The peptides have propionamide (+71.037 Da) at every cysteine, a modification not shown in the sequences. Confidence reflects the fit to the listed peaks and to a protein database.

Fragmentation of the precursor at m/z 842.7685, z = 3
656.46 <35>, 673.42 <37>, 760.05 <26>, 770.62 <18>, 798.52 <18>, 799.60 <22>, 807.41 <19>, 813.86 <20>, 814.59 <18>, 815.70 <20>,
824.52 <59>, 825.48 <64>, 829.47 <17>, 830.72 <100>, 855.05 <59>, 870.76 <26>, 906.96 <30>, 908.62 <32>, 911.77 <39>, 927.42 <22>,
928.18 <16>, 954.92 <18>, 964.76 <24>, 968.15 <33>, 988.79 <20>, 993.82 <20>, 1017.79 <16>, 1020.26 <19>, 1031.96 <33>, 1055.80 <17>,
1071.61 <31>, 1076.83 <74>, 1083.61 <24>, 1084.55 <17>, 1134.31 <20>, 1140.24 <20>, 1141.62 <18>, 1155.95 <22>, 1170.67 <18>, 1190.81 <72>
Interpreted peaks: 673.42 y6+, 927.42 b18++, 964.76 y18++, 1020.26 b20++, 1071.61 y10+, 1076.83 b21++, 1083.61 b11+, 1084.55 b11+ iso1, 1134.31 b22++ or y22-NH3++, 1170.67 y11+ or b12+, 1190.81 b23++
Putative IDs:
1. EIGNNASLANVSWVNNGLGQIDIK (probable)
Mods: none; Precursor mass error: -1.5 ppm; Explained intensity: 30%; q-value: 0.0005; Residues the ladder does not order: E1-A6, S7-V11, S12-V14, N15-L18, G19-Q20, D22-I23

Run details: Experimental condition: run type: fraction series; organism: Methanosaeta and Candidatus Velamenicoccus archaeovorus (enrichment culture); material: cells; medium: methanogenic medium with limonene as carbon source; extract: 10 000 S pellet (10kS cells); fraction: gel slice 02. Peptides were produced with trypsin as the protease. Instrument used: LTQ Orbitrap Velos. Fragmentation used: CID. The fragment scans are low resolution (about ±0.5 m/z).